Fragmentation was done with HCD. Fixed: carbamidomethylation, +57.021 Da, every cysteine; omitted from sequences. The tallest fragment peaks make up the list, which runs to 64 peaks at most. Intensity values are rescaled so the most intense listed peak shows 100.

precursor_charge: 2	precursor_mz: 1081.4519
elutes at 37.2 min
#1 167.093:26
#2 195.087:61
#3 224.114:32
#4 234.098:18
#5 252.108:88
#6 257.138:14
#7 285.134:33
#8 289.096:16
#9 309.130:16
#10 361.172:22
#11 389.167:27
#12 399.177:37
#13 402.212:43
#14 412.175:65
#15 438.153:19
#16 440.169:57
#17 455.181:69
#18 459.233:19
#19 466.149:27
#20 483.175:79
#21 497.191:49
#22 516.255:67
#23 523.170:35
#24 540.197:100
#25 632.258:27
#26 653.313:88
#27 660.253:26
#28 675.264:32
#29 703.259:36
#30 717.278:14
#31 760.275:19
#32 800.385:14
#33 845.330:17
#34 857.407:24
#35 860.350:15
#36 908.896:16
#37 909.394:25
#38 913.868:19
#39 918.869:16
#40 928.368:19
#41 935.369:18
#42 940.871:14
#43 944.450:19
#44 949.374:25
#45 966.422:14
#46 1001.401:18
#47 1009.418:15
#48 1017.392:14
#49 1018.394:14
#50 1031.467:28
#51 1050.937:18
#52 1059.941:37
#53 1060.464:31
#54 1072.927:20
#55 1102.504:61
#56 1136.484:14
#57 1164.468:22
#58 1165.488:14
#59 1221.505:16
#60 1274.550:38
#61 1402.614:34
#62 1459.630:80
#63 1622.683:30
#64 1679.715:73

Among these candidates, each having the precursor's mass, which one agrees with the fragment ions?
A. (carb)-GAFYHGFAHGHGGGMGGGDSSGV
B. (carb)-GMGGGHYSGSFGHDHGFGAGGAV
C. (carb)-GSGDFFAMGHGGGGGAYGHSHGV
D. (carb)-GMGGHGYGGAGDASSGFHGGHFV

D fits best. Looking at matched b and y ions, we get 1 for A, 6 for B, 1 for C and 20 for D.

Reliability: confident
Annotated peaks:
540.20 b6
252.11 int. GGH
653.31 y6
1459.63 y16
483.18 b5
1679.72 y18
455.18 a5
516.26 y5
1102.50 y11
195.09 int. GH
402.21 y3
1274.55 y13
399.18 int. GFHG
703.26 b7
1402.61 y15
285.13 int. FH
675.26 a7
1622.68 y17
1031.47 y10
389.17 int. HGGH
167.09 int. GH-CO
949.37 b21++
909.39 y19++ 13C
857.41 y8
1072.93 precursor-NH3++
760.28 b8
459.23 y4
289.10 b3
309.13 int. GGHG
908.90 y19++
257.14 int. FH-CO
800.39 y7